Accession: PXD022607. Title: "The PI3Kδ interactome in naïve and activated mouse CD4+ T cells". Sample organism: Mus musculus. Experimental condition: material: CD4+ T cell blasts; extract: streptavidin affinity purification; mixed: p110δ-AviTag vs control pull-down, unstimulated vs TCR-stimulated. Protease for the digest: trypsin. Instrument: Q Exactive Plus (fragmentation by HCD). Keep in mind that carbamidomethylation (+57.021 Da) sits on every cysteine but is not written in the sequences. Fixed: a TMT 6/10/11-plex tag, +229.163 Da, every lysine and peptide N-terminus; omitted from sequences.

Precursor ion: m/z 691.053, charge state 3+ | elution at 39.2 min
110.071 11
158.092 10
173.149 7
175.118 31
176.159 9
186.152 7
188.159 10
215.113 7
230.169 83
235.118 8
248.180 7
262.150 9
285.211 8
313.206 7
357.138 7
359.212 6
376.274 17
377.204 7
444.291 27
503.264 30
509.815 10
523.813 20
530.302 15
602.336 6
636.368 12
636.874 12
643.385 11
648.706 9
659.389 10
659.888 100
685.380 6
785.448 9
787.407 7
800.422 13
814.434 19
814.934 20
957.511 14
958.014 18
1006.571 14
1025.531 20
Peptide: GTDVSKPQPSGDLVGR
Chance of being right: 0.90
Competing matches: none in contention
Modified residues: only the fixed ones
Calculated mass: 2070.1475 Da
Matched intensity: 51%
Bond coverage: 6 of 15
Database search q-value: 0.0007
Residues whose order the peaks leave open: G1-D3, S5-K6, P7-Q8, P9-D12, L13-G15
Ions assigned:
  175.12 y1 +R
  444.29 y4 +LVG
  800.42 y8
  1025.53 y10 +PQ
  503.26 b3 +GTD
  602.34 b4 +V
  523.81 b6²⁺ +SK
  636.37 b8²⁺ +PQ
  814.43 b12²⁺
  158.09 y1-NH3
  215.11 y2-NH3
  685.38 parent-NH3³⁺
  357.14 int PSGD
  659.39 int DVSK
  230.17 tag ion
  636.87 b8²⁺ 13C
  814.93 b12²⁺ 13C